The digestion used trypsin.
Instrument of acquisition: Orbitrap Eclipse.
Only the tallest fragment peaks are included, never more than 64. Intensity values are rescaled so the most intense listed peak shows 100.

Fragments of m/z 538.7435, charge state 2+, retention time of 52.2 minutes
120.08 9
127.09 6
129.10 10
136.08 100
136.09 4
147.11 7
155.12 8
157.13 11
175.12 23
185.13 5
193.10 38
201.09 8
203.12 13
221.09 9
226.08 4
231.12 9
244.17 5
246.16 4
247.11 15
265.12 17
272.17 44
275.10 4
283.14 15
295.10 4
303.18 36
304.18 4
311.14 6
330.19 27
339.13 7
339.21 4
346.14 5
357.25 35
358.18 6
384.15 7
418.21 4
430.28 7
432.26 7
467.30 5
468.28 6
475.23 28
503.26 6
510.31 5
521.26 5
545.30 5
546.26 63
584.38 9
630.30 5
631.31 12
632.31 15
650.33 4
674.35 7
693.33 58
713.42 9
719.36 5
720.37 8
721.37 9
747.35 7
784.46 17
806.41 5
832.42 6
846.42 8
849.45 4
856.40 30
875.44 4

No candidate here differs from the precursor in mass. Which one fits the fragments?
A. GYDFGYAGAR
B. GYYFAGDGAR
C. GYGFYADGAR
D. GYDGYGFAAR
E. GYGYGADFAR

(B)

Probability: 99%
Marked peaks: y1+ = 175.12; y2+ = 246.16; y3+ = 303.18; y4+ = 418.21; y5+ = 475.23; y6+ = 546.26; y7+ = 693.33; y8+ = 856.40; b2+ = 221.09; b3+ = 384.15; a2+ = 193.10; int. YF-CO = 283.14; int. YF = 311.14; immonium F = 120.08; immonium Y = 136.08
Probably co-isolated: EYAEVQPLK/2 at m/z 538.79, with y1+ = 147.11; y3+ = 357.25; y5+ = 584.38; y6+ = 713.42; y7+ = 784.46